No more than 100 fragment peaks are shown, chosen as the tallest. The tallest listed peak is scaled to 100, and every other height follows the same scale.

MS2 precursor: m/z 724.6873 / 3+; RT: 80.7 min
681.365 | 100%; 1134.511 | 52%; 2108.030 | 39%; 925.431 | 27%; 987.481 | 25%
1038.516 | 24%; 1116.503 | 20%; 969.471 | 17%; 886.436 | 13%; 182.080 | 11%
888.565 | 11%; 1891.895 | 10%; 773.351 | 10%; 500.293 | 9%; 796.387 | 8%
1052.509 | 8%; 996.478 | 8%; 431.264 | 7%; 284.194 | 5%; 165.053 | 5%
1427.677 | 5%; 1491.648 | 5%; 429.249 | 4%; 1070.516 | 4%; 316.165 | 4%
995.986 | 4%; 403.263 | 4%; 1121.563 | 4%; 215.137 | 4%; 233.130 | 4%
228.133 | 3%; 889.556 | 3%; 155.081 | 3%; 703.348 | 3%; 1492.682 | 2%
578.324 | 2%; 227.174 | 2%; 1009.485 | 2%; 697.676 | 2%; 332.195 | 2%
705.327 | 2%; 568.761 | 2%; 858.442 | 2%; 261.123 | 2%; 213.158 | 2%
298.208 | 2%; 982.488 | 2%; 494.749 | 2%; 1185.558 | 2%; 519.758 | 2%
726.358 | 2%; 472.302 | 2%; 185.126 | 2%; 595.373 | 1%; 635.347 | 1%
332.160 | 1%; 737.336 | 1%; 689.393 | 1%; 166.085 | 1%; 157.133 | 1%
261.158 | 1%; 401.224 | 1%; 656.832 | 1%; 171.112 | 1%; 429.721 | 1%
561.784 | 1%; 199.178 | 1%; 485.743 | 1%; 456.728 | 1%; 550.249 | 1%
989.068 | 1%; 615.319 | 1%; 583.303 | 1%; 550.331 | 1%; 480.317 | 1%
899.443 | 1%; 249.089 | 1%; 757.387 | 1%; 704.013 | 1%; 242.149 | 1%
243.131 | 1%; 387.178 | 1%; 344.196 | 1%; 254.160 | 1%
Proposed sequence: GPFERADLTM[Oxidation]IEDPRFVY
Chance of being right: 99%
Monoisotopic mass: 2171.0357 Da | Precursor mass error: +2.0 ppm | Cleavages seen: 10 of 17 | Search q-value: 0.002 | Protein: Neuropeptide-Like Protein (nssp-17, Q8MPP7) | Location: 22-39
Peak labels: b2 155.081, y1 182.080, int. LT 215.137, int. M[Oxidation]I-CO 233.130, int. IE 243.131, int. TM[Oxidation] 249.089, int. PR 254.160, int. M[Oxidation]I 261.123, b7++ 387.178, int. PRF 401.224, int. PRFV 500.293, y8++ 519.758, y5 681.365, p-CH4SO+++ 703.348, b13-H2O++ 737.336, b7 773.351, y6 796.387, a8 858.442, b8 886.436, y7 925.431, b9-H2O 969.471, b9 987.481, b17++ 995.986, y16++ 1009.485, y8 1038.516, b10-CH4SO 1070.516, b10-H2O 1116.503, b10 1134.511, y9 1185.558, b13 1491.648, b16 1891.895

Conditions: Species sampled: Caenorhabditis elegans. Sample conditions: material: whole worms (adult hermaphrodites); time: day 2 of adulthood; medium: liquid culture with E. coli OP50; extract: methanol/water/acetic acid peptide extract, delipidated, size-excluded, C18 desalted. Digestion: none; peptides measured without protease treatment. Recorded on Q Exactive.